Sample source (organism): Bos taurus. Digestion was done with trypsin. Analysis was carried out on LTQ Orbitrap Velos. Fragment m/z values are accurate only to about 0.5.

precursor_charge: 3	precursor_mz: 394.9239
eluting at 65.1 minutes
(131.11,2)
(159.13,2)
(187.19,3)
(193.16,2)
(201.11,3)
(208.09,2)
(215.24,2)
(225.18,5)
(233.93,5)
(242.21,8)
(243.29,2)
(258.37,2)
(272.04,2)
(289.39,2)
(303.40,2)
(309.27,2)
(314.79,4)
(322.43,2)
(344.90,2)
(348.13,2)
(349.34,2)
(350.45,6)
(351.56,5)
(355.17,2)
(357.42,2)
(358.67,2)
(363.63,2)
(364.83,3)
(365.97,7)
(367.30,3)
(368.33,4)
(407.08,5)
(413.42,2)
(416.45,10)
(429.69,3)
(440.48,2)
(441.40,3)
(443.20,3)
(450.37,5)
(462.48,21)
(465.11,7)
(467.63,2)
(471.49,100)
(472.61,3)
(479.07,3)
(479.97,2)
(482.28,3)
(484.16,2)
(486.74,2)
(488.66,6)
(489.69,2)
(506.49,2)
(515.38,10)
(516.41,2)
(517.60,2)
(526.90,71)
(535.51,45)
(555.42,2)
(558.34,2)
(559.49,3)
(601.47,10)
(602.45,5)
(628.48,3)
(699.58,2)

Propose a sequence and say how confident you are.
LQELALVLRK
Certainty: near certain

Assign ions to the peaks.
303.40 is y2, 416.45 is y3, 515.38 is y4, 628.48 is y5, 699.58 is y6, 350.45 is y6(2+), 471.49 is y8(2+), 535.51 is y9(2+), 242.21 is b2, 462.48 is y8-H2O(2+), 516.41 is y4 iso1

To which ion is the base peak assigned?
The ion y8(2+) accounts for m/z 471.49: the last 8 residues (ELALVLRK), charge 2+.

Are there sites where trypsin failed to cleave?
Cleavage was missed after R9, for a total of 1.

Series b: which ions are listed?
b2.